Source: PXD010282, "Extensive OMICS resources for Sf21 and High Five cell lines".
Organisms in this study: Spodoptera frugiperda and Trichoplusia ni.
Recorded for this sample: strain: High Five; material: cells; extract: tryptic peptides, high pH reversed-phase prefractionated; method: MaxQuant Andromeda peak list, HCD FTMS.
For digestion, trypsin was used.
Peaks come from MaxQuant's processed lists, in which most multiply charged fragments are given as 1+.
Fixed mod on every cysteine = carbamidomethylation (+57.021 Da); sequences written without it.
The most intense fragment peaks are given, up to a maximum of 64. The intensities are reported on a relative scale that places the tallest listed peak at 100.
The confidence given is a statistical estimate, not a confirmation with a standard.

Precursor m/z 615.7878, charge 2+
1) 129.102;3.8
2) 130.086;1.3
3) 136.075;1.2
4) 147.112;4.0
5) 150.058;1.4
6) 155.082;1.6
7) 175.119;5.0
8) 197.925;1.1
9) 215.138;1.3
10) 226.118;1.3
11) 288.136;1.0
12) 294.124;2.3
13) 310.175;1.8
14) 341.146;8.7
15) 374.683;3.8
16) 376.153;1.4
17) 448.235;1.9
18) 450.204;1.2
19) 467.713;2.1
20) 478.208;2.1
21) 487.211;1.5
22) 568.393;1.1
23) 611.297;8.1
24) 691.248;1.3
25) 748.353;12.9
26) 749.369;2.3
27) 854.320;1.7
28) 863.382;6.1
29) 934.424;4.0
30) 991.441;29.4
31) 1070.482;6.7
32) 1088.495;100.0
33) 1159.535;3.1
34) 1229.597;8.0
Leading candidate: AAPGADHYCLR
Confidence in the match: secure, 99%
Calculated mass: 1229.5611 Da; Precursor mass error: -0.1 ppm; Backbone bonds with an ion: 9 of 10; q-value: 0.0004; Source protein: T-complex protein 1 subunit delta (LOC113497142, A0A7E5VVN0); Protein's organism: Trichoplusia ni; Termini: one end was not made by the enzyme
Fragment ions: y9 1088.495, y8 991.441, y5 748.353, PGAD internal 341.146, y4 611.297, y9-H2O 1070.482, y6 863.382, y1 175.119, y7 934.424, y5^2 374.683, y10 1159.535, y7^2 467.713, PGADH internal 478.208, y3 448.235, PG internal 155.082, APG internal 226.118, immonium Y 136.075